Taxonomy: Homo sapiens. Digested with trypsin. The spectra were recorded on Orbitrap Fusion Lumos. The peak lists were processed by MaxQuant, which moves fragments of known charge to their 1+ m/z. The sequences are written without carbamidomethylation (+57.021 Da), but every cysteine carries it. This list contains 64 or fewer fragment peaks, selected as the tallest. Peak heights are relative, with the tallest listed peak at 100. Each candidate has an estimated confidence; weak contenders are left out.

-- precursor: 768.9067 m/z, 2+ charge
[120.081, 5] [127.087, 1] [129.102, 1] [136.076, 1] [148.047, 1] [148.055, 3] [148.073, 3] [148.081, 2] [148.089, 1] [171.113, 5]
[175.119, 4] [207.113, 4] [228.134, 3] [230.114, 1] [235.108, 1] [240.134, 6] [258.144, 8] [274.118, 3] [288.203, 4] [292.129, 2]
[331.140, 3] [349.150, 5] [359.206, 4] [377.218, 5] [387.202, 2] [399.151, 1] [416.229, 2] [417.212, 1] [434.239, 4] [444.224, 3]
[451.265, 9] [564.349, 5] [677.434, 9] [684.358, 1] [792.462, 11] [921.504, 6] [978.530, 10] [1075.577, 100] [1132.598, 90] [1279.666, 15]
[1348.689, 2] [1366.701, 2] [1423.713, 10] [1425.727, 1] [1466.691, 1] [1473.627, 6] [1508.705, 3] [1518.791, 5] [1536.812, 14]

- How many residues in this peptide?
  Number of residues: 14.

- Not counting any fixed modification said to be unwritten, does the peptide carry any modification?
  None.

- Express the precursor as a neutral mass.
  Take the m/z, subtract 1.00728, multiply what remains by 2, and you get 1535.799 Da.

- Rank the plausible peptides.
  * IGSFGPGEDLLYLR 99%

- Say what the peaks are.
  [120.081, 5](F immonium) [127.087, 1](n/a) [129.102, 1](n/a) [136.076, 1](Y immonium) [148.047, 1](n/a) [148.055, 3](n/a) [148.073, 3](n/a) [148.081, 2](n/a) [148.089, 1](n/a) [171.113, 5](b2)
[175.119, 4](y1) [207.113, 4](internal SF-CO) [228.134, 3](n/a) [230.114, 1](n/a) [235.108, 1](internal SF) [240.134, 6](b3-H2O) [258.144, 8](b3) [274.118, 3](internal GSF-H2O) [288.203, 4](y2) [292.129, 2](internal GSF)
[331.140, 3](n/a) [349.150, 5](internal GSFG) [359.206, 4](n/a) [377.218, 5](n/a) [387.202, 2](b4-H2O) [399.151, 1](internal PGED) [416.229, 2](n/a) [417.212, 1](n/a) [434.239, 4](y3-NH3) [444.224, 3](b5-H2O)
[451.265, 9](y3) [564.349, 5](y4) [677.434, 9](y5) [684.358, 1](n/a) [792.462, 11](y6) [921.504, 6](y7) [978.530, 10](y8) [1075.577, 100](y9) [1132.598, 90](y10) [1279.666, 15](y11)
[1348.689, 2](y12-H2O) [1366.701, 2](y12) [1423.713, 10](y13) [1425.727, 1](n/a) [1466.691, 1](n/a) [1473.627, 6](n/a) [1508.705, 3](n/a) [1518.791, 5](n/a) [1536.812, 14](prec)